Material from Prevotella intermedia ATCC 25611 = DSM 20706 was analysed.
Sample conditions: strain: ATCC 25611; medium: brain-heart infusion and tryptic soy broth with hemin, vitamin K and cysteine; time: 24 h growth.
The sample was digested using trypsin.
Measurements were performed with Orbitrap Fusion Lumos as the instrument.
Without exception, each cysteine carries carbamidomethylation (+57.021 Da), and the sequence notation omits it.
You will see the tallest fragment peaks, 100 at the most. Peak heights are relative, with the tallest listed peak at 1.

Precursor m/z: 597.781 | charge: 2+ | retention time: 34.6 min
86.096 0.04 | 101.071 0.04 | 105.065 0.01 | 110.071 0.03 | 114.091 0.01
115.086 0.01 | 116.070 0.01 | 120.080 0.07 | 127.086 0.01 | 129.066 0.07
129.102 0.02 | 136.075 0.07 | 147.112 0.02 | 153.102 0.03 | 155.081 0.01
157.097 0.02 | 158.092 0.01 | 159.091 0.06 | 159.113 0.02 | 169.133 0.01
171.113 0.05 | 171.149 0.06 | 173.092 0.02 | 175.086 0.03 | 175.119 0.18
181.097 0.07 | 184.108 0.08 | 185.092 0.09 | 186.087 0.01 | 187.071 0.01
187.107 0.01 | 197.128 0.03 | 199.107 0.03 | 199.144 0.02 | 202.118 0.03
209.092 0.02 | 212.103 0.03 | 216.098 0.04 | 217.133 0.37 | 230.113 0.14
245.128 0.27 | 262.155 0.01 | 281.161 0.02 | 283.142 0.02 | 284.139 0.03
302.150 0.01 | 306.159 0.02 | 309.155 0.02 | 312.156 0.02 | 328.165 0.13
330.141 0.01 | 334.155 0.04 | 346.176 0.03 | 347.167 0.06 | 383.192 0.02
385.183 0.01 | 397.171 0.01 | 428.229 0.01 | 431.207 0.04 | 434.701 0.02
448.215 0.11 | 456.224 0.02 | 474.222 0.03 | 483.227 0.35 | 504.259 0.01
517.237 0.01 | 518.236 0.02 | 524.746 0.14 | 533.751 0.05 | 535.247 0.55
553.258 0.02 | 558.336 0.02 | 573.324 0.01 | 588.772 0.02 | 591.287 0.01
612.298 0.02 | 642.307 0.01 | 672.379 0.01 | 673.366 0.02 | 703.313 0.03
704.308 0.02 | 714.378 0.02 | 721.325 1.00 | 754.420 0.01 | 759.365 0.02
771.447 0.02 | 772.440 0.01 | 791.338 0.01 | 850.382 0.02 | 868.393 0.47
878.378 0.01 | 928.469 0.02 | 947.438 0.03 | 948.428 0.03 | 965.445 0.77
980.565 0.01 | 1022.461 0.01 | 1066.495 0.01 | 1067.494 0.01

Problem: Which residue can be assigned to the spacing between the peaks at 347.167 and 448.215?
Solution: The two peaks differ by 101.048; this matches threonine (T), residue mass 101.048.

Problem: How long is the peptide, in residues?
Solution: It contains 11 residues.

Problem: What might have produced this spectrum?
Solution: GATPFWSTGDR (confident)

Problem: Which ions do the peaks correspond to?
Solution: 721.325 y6; 965.445 y8; 535.247 y5; 868.393 y7; 217.133 internal PF-CO; 483.227 y8²⁺; 245.128 internal PF; 175.119 y1; 230.113 b3; 524.746 y9-H2O²⁺; 328.165 internal TPF-H2O; 448.215 y4; 181.097 internal TP-H2O; 120.080 imm(F); 129.066 b2; 159.091 imm(W); 347.167 y3; 533.751 y9²⁺; 171.113 internal TP-CO; 431.207 internal PFW; 101.071 a2; 334.155 internal FW; 703.313 y6-H2O; 202.118 a3; 199.107 internal TP; 948.428 y8-NH3; 346.176 internal TPF; 474.222 y8-H2O²⁺; 947.438 y8-H2O; 212.103 b3-H2O; 309.155 b4-H2O; 456.224 b5-H2O; 850.382 y7-H2O; 518.236 internal PFWS; 434.701 y7²⁺; 173.092 internal AT; 306.159 internal FW-CO; 588.772 parent-H2O²⁺; 158.092 y1-NH3; 155.081 internal AT-H2O; 1067.494 y9 M+1; 1066.495 y9; 517.237 y5-H2O; 330.141 y3-NH3; 642.307 b6-H2O

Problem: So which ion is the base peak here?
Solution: The peak at m/z 721.325 belongs to y6, i.e. the last 6 residues (WSTGDR), charge 1+.